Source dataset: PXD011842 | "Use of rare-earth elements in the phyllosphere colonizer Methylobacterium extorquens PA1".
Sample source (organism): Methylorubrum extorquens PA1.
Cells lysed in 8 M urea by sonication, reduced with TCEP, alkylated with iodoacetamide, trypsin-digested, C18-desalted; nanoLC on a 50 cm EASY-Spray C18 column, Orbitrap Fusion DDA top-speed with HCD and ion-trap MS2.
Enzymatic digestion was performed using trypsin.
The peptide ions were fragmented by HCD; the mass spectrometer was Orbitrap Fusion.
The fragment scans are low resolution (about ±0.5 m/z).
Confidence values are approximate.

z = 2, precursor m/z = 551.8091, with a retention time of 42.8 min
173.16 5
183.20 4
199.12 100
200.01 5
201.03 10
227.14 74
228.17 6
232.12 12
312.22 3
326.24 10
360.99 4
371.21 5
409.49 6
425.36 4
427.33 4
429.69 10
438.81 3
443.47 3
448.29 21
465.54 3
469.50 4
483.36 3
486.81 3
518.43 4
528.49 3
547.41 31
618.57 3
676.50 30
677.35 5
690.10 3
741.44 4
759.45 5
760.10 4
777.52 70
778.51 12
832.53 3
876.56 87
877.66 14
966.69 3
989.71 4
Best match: LIVTEVSEGR
Conf.: 0.99
Runners-up: none close
Modifications: none
Monoisotopic mass: 1101.6030 Da
Share of listed intensity explained: 85%
Source protein: Pyruvate kinase (pyk, A0A1S1P7P5)
Taxon: Methylorubrum extorquens
Stretches of unproven order: S7-E8, G9-R10
Explained peaks: a2 = 199.12 | b2 = 227.14 | y2 = 232.12 | b3 = 326.24 | b4-H2O = 409.49 | b4 = 427.33 | y8-H2O²⁺ = 429.69 | y8²⁺ = 438.81 | y4 = 448.29 | a5 = 528.49 | y5 = 547.41 | y6 = 676.50 | y6 iso1 = 677.35 | y7-H2O = 759.45 | y7 = 777.52 | y7 iso1 = 778.51 | y8 = 876.56 | y8 iso1 = 877.66 | y9 = 989.71